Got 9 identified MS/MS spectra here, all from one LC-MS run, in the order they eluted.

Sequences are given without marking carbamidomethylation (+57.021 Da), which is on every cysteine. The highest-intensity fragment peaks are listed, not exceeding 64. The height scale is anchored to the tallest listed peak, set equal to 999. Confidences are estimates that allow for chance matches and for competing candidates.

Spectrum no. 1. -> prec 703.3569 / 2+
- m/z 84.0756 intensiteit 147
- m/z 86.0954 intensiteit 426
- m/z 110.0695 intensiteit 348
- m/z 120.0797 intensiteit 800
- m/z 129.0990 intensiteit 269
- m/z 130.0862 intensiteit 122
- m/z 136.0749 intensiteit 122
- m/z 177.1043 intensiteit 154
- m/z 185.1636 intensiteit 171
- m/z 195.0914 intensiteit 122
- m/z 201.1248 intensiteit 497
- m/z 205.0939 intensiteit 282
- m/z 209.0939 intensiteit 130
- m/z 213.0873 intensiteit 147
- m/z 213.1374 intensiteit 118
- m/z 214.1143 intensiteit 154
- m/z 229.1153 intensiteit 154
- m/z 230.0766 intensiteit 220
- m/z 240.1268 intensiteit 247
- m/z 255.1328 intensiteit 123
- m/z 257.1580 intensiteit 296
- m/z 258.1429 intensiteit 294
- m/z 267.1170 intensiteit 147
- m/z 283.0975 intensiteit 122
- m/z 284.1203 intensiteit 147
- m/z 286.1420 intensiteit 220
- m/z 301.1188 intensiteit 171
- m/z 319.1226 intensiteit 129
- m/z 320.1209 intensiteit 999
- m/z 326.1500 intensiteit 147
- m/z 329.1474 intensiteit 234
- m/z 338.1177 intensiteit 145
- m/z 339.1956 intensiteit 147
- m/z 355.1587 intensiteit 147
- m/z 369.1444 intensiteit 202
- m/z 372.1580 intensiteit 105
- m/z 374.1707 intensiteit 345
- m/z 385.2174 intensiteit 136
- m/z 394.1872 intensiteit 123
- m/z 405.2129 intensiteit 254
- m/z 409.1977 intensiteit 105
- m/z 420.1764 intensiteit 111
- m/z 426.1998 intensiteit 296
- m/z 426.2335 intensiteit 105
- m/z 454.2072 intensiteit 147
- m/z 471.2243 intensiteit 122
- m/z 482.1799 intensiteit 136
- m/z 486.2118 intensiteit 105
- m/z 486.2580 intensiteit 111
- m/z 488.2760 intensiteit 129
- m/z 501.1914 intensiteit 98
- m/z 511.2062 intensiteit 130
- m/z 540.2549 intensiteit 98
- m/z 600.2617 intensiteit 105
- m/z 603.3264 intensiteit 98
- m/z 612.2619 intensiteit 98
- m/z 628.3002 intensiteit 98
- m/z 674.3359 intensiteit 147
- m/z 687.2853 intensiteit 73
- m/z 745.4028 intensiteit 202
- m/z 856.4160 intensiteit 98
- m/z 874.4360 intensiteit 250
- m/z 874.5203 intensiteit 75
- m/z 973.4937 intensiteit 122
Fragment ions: L/I immonium (86.0954), F immonium (120.0797), y1-H2O (129.0990), y1-NH3 (130.0862), a2 (177.1043), b2 (205.0939), y2-H2O (257.1580), y2-NH3 (258.1429), internal-GDL (286.1420), b3 (320.1209), internal-DNV (329.1474), y4 (488.2760), y5 (603.3264), y6 (674.3359), y7 (745.4028), y8-H2O (856.4160), y8 (874.4360), y9 (973.4937)
Peptide: FGDLVEAADNVQK, probability 0.99
Chemical formula: C61H96N16O22
Monoisotopic mass: 1404.6885 Da
Precursor error: +7.6 ppm
Explained intensity: 42%
Order not fixed by the main ion series: F1-G2, N10-K13

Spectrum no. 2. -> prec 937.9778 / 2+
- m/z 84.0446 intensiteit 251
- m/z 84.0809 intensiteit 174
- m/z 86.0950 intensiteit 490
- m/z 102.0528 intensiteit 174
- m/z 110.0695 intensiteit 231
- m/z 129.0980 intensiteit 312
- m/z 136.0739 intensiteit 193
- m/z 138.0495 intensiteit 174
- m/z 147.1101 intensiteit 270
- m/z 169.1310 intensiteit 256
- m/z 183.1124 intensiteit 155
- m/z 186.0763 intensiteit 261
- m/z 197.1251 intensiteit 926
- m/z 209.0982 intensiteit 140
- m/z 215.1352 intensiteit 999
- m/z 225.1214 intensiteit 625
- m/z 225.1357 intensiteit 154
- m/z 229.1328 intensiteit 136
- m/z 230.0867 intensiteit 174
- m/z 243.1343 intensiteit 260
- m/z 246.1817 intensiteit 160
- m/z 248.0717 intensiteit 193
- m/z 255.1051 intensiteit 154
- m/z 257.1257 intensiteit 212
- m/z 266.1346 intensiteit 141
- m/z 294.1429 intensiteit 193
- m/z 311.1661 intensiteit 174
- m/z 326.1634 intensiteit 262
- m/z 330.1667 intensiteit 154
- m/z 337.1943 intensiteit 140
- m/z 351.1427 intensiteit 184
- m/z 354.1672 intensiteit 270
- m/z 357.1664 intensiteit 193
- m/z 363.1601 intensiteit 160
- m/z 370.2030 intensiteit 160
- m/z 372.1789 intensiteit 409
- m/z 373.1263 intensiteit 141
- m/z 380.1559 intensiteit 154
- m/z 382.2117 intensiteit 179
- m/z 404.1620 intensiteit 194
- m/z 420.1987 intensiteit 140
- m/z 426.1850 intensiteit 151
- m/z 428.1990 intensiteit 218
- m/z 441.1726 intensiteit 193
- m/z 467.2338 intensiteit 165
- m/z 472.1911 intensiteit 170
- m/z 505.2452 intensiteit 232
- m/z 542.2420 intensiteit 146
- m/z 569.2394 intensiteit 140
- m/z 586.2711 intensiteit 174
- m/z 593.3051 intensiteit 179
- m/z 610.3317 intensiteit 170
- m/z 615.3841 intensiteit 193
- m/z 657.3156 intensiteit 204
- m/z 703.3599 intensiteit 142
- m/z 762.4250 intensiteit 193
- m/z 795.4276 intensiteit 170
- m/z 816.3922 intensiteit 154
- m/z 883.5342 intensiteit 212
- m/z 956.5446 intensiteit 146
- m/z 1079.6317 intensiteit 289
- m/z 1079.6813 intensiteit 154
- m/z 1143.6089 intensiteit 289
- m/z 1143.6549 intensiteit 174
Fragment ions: E-H2O immonium (84.0446), K-NH3 immonium (84.0809), L/I immonium (86.0950), a1 (102.0528), y1 (147.1101), a2 (215.1352), b2-H2O (225.1214), b2 (243.1343), y2 (246.1817), internal-GAQ (257.1257), internal-ELS (330.1667), b3-H2O (354.1672), internal-GAQL (370.2030), b3 (372.1789), internal-PVAN (382.2117), internal-M[+15.9949]GAQ (404.1620), internal-CPVA (428.1990), internal-PVANM[+15.9949]G (586.2711), y6 (615.3841), y7 (762.4250), y11-CH4SO (1079.6317), y11 (1143.6089)
Peptide: EIELSCPVANM[+15.9949]GAQLVK, probability 0.90
Chemical formula: C79H135N21O27S2
Monoisotopic mass: 1873.9278 Da
Precursor error: +7.1 ppm
Explained intensity: 43%
Order not fixed by the main ion series: E1-I2, L4-C6, P7-N10, G12-L15

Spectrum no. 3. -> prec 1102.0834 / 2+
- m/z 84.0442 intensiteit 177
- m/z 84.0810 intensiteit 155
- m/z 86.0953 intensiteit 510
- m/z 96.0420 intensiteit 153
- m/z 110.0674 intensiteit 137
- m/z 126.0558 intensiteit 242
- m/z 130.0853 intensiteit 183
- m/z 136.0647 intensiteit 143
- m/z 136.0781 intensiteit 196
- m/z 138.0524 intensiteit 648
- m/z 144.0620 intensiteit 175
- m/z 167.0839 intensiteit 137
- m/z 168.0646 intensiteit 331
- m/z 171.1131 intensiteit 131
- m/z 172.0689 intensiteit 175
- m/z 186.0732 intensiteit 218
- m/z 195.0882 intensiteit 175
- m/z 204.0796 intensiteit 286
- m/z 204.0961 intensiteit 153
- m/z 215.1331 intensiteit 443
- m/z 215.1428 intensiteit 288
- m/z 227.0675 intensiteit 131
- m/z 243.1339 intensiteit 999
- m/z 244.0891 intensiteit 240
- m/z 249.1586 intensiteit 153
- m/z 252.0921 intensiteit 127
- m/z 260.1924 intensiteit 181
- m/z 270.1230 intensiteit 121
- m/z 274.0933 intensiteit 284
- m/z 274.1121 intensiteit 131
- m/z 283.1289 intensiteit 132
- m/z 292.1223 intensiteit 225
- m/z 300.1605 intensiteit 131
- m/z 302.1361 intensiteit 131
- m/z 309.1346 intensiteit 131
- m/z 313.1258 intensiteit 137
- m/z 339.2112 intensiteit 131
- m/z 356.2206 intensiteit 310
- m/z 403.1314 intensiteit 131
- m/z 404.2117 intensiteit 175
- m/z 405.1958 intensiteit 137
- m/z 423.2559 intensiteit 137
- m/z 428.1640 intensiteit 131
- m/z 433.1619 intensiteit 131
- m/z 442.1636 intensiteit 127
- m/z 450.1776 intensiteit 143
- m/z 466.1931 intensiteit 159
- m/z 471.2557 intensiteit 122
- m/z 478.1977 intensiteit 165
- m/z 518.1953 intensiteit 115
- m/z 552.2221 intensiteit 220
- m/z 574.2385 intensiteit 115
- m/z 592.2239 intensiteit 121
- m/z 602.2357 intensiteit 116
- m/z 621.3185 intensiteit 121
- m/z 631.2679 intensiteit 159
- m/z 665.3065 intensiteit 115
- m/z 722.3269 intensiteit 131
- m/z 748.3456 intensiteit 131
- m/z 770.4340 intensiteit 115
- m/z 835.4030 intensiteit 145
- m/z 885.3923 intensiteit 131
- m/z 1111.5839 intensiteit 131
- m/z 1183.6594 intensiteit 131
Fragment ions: E-H2O immonium (84.0442), K-NH3 immonium (84.0810), L/I immonium (86.0953), y1-NH3 (130.0853), Y immonium (136.0781), a2 (215.1428), b2 (243.1339), y2 (260.1924), internal-LAD (300.1605), internal-NHG (309.1346), b3 (356.2206), y3 (423.2559), internal-ADQY (478.1977), y10 (1183.6594)
Peptide: IELIGNENHGLYLADQYIK, probability 0.90
Chemical formula: C100H155N25O31
Monoisotopic mass: 2202.1321 Da
Precursor error: +9.1 ppm
Explained intensity: 30%
Order not fixed by the main ion series: I1-E2, I4-H9, G10-Q16, I18-K19

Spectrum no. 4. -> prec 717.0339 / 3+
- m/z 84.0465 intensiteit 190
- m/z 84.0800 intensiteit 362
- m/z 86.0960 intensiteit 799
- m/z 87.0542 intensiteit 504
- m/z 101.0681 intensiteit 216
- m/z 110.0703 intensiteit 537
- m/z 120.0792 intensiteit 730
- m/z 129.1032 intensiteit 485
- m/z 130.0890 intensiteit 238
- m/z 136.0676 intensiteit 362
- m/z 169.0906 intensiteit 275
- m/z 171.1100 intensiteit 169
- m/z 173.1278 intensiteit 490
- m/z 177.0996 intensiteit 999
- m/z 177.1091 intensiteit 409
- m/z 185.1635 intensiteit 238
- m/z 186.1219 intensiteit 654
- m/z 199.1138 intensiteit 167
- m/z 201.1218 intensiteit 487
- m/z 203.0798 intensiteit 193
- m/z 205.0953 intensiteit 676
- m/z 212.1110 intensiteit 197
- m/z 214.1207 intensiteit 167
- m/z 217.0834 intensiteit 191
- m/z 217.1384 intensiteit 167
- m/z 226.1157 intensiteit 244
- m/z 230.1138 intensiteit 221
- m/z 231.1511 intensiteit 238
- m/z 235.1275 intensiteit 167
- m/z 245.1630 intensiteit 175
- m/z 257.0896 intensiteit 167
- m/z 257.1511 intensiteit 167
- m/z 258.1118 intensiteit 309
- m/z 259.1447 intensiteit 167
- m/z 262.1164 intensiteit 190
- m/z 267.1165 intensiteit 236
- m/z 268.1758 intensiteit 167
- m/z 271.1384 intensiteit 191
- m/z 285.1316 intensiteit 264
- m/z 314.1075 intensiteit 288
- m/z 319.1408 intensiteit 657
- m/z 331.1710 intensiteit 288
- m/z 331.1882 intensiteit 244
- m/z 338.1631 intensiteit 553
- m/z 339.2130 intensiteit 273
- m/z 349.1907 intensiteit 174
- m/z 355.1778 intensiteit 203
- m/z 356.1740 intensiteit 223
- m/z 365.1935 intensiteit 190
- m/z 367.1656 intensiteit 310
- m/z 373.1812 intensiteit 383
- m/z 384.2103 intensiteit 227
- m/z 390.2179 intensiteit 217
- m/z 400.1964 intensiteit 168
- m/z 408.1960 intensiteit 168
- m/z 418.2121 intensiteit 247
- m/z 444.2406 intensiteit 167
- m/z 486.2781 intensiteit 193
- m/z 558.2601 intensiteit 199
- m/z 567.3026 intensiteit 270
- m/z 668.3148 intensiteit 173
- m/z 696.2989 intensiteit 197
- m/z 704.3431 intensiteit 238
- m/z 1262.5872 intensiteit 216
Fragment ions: E-H2O immonium (84.0465), K-NH3 immonium (84.0800), L/I immonium (86.0960), N immonium (87.0542), Q immonium (101.0681), H immonium (110.0703), F immonium (120.0792), y1-H2O (129.1032), y1-NH3 (130.0890), a2 (177.0996), b2 (205.0953), b3 (319.1408), internal-QVH (365.1935), a4 (390.2179), b4-H2O (400.1964), b4 (418.2121), y4 (567.3026), y5 (704.3431), y10 (1262.5872)
Peptide: GFNVIGVSIDSEQVHYAWK, probability 0.90
Chemical formula: C99H145N25O29
Monoisotopic mass: 2148.0640 Da
Precursor error: +7.4 ppm
Explained intensity: 41%
Order not fixed by the main ion series: G1-F2, I5-I9, D10-V14, Y16-K19

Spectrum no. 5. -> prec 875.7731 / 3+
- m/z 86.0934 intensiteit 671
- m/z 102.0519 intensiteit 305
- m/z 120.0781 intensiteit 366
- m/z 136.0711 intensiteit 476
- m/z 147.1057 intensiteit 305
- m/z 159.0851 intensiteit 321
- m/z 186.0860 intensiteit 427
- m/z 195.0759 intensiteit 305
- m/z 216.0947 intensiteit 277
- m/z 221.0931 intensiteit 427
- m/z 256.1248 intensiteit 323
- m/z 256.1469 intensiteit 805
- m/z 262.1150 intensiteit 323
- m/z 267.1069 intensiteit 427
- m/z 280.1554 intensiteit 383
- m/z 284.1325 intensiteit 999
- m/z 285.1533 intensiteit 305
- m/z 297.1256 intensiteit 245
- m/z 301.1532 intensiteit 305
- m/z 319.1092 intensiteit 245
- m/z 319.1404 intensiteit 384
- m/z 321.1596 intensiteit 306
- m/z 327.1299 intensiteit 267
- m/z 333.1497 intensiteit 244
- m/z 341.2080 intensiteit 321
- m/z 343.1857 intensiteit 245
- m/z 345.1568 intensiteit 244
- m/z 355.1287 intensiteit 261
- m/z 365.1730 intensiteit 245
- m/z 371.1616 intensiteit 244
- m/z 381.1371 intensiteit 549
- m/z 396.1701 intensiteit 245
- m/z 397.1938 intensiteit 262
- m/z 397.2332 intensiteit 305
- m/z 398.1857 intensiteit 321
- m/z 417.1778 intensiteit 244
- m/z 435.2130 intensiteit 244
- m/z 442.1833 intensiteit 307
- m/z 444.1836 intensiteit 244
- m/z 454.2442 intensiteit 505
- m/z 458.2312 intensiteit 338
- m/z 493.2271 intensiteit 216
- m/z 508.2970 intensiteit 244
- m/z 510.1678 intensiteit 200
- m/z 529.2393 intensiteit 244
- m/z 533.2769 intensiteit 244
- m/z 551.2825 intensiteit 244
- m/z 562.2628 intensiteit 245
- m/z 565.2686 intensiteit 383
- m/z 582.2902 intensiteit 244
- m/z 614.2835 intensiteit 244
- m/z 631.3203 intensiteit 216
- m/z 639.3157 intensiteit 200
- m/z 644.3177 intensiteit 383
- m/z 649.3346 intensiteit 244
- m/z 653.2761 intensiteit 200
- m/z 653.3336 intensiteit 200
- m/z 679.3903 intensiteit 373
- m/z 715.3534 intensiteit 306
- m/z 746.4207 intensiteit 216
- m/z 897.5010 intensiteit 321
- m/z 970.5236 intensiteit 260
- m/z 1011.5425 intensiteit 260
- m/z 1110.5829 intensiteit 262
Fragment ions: L/I immonium (86.0934), F immonium (120.0781), y1 (147.1057), b2 (186.0860), y4 (508.2970), b5-NH3 (565.2686), b5 (582.2902), b6 (639.3157), y6 (679.3903), y8 (897.5010), y9 (1011.5425), y10 (1110.5829)
Peptide: ANPWLGNFAAGNSSQVNAFNGFITK, probability 0.90
Chemical formula: C119H173N33O35
Monoisotopic mass: 2624.2772 Da
Precursor error: +7.7 ppm
Explained intensity: 20%
Order not fixed by the main ion series: A1-N2, P3-L5, N7-Q15, A18-F19, N20-G21, F22-T24

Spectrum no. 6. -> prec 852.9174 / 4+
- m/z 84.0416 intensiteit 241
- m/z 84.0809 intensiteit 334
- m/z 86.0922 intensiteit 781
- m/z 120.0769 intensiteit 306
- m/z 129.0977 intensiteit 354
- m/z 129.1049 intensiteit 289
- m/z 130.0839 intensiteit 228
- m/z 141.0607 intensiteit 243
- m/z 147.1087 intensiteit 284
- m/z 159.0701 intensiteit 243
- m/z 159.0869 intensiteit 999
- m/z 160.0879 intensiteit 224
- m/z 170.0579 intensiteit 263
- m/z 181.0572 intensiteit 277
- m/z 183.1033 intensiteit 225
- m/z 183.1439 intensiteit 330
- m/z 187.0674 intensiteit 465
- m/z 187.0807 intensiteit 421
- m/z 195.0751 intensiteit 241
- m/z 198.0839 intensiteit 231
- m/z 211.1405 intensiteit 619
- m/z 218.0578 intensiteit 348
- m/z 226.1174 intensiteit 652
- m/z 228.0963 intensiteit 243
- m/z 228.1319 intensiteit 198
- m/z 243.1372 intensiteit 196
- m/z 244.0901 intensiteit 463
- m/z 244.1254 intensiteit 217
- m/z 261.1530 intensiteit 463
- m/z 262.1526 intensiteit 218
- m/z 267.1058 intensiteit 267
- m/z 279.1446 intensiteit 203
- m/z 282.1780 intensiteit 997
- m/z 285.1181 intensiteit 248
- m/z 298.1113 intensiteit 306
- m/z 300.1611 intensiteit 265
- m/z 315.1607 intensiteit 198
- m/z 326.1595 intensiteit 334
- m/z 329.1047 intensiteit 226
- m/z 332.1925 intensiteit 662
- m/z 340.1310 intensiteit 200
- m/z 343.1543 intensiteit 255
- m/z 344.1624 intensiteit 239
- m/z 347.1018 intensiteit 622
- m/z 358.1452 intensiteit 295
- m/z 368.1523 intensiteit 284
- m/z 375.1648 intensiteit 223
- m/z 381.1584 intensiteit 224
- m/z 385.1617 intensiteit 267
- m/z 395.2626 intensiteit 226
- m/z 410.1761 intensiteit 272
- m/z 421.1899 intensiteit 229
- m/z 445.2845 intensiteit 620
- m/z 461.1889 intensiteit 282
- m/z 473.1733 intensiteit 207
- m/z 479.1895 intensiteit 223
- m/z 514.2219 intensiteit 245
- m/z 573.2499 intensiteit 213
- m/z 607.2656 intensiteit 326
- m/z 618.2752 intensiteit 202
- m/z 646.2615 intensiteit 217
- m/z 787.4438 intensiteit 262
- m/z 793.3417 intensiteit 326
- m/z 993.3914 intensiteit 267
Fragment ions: K-NH3 immonium (84.0809), y1-H2O (129.1049), y1-NH3 (130.0839), y1 (147.1087), a2 (159.0701), b2 (187.0674), y2-NH3 (244.1254), y2 (261.1530), b3 (300.1611), y3-NH3 (315.1607), y3 (332.1925), internal-QTN (344.1624), internal-CGE (347.1018), y4 (445.2845), b6 (646.2615), y7 (787.4438), b7 (793.3417)
Peptide: GELCGEFPLAIWQTGSGTQTNM[+15.9949]NLNEVIANK, probability 0.90
Chemical formula: C146H230N40O50S2
Monoisotopic mass: 3407.6126 Da
Precursor error: +8.2 ppm
Explained intensity: 28%
Order not fixed by the main ion series: G1-E2, C4-E6, P8-L24, N25-V27

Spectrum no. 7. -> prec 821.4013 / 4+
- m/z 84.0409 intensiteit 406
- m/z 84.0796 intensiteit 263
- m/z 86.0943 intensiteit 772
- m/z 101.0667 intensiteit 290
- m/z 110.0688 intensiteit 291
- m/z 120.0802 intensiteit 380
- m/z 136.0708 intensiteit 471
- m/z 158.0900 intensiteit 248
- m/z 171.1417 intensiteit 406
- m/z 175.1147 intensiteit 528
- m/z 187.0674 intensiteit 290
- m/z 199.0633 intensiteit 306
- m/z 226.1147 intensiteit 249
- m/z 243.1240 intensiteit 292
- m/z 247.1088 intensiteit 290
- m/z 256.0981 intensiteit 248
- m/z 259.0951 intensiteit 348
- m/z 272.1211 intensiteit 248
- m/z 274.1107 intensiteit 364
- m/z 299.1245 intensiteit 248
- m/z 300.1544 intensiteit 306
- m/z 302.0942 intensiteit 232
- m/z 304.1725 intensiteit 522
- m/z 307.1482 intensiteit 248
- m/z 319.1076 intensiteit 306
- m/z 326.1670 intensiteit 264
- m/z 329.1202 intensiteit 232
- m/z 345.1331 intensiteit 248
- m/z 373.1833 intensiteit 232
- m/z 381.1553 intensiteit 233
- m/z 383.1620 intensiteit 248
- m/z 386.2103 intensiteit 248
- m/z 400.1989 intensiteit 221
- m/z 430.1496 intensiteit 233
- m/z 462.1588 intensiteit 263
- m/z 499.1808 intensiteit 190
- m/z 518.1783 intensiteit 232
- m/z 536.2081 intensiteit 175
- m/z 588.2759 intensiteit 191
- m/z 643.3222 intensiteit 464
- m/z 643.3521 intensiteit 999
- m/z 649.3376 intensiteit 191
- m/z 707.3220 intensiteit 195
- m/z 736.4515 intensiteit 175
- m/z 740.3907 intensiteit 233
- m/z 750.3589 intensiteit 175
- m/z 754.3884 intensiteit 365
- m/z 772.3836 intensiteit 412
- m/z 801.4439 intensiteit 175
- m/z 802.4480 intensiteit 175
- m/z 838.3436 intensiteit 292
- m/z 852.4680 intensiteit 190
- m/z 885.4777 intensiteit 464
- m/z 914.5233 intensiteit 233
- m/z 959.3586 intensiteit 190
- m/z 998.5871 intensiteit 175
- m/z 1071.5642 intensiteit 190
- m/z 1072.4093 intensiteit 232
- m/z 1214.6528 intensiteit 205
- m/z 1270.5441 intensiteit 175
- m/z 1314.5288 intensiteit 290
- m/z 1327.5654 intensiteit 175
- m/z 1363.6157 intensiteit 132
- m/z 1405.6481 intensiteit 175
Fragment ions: L/I immonium (86.0943), H immonium (110.0688), y1-NH3 (158.0900), y1 (175.1147), internal-GSE-H2O (256.0981), internal-GSE (274.1107), internal-EGI (300.1544), y2 (304.1725), internal-CGT (319.1076), internal-VGSE (373.1833), y5 (643.3521), y6-H2O (754.3884), y6 (772.3836), y7 (885.4777), y8 (998.5871), y10 (1214.6528), b12 (1270.5441)
Peptide: VVSDDCGTHEGIEITDIAVGSELIEPLEER, probability 0.90
Chemical formula: C138H224N36O54S
Monoisotopic mass: 3281.5609 Da
Precursor error: +4.6 ppm
Explained intensity: 36%
Order not fixed by the main ion series: V1-I12, E13-G20, S21-E22, P26-E28

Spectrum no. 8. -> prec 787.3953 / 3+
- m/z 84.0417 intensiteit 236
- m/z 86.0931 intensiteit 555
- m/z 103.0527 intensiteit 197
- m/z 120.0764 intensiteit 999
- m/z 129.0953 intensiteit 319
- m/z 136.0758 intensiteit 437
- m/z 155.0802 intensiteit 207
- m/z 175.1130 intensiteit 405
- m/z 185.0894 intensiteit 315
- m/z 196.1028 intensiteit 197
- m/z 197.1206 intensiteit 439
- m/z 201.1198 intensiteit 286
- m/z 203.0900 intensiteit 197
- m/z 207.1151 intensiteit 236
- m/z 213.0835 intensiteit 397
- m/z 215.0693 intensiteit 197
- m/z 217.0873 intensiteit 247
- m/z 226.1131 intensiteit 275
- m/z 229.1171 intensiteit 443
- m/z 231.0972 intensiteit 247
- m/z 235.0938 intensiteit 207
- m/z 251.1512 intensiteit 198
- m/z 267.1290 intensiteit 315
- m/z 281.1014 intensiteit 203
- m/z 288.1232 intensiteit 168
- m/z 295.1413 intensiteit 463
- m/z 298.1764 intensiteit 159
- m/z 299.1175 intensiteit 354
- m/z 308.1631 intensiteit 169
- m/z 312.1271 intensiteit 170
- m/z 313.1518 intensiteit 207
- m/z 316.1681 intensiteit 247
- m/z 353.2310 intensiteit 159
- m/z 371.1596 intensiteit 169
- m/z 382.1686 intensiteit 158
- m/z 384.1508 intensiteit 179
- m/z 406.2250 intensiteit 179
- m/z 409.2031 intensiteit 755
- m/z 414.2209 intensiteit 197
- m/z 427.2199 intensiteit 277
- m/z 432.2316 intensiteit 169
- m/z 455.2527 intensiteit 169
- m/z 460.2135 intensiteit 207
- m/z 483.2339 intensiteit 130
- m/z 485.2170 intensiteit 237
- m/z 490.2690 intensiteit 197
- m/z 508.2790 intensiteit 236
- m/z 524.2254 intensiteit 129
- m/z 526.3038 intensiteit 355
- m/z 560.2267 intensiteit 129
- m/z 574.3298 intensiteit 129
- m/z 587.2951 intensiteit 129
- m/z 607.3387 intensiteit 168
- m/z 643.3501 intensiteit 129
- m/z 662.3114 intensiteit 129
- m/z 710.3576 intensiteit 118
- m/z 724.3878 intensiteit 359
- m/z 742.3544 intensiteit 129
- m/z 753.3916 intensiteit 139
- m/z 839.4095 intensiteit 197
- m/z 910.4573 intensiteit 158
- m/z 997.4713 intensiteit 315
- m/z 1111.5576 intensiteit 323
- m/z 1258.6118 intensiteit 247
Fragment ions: E-H2O immonium (84.0417), y1 (175.1130), b2-H2O (213.0835), b2 (231.0972), internal-PGAS (313.1518), internal-AMI (316.1681), b4-H2O (427.2199), internal-PGASF (460.2135), y4 (490.2690), b5-H2O (526.3038), b6 (643.3501), y6 (724.3878), y7 (839.4095), y8 (910.4573), y9 (997.4713), y10 (1111.5576), y11 (1258.6118)
Peptide: ETITVVPGASFFNSADSFAMIR, probability 0.90
Chemical formula: C106H162N26O33S
Monoisotopic mass: 2359.1518 Da
Precursor error: +5.2 ppm
Explained intensity: 27%
Order not fixed by the main ion series: E1-T2, I3-V6, P7-F11, S17-F18, A19-I21

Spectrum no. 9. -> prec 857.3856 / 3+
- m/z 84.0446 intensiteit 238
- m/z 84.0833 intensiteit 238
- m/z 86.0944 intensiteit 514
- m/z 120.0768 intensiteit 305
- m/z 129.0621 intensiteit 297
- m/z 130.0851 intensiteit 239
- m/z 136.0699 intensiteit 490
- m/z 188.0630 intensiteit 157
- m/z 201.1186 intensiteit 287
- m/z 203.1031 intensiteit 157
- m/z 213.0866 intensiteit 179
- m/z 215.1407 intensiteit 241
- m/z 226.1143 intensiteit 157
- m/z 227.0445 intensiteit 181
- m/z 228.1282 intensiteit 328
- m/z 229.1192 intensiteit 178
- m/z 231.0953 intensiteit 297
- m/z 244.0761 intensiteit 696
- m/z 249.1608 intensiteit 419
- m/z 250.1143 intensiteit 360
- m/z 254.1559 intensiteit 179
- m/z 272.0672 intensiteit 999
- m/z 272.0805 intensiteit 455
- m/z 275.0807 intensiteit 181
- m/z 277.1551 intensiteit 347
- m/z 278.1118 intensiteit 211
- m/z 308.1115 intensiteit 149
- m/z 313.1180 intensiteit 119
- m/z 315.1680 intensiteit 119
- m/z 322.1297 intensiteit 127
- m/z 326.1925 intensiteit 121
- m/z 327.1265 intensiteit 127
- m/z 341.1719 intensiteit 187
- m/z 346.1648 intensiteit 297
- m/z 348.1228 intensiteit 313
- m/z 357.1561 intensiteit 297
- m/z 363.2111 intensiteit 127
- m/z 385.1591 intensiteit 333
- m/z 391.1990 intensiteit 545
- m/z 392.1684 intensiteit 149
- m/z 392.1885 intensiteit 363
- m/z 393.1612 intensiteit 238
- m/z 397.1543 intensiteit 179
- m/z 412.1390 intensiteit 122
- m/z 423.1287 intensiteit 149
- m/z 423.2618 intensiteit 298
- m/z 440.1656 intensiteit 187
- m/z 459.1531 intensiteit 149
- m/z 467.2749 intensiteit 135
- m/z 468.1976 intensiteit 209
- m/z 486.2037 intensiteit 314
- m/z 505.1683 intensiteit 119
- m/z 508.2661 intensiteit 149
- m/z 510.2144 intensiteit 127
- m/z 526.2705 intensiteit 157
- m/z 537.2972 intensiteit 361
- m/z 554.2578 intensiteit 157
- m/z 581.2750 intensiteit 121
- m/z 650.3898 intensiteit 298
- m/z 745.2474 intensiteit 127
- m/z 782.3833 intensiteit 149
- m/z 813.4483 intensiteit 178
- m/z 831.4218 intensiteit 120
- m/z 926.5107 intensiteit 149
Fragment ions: a1 (84.0446), K-NH3 immonium (84.0833), L/I immonium (86.0944), y1-NH3 (130.0851), a2 (244.0761), b2 (272.0672), a3 (357.1561), b3 (385.1591), internal-YLN (391.1990), internal-YDL (392.1885), internal-CFD (423.1287), y3 (423.2618), b4-H2O (468.1976), b4 (486.2037), internal-TENC (505.1683), y4 (537.2972), internal-YLNY (554.2578), y5 (650.3898), y12-NH3 2+ (782.3833), y6 (813.4483), y7 (926.5107)
Peptide: [-17.0265]-QCITTENCFDNYDLYLNYIK, probability 0.90
Chemical formula: C114H164N26O38S2
Monoisotopic mass: 2569.1141 Da
Precursor error: +8.1 ppm
Explained intensity: 43%
Order not fixed by the main ion series: Q1-C2, T5-D13, Y18-K20

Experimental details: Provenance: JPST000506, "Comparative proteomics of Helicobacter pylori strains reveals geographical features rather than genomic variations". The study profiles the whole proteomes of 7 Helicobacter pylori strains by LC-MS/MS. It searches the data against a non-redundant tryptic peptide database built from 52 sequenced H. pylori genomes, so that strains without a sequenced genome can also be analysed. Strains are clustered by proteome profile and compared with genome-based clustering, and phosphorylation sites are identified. Protein digestion was performed with trypsin.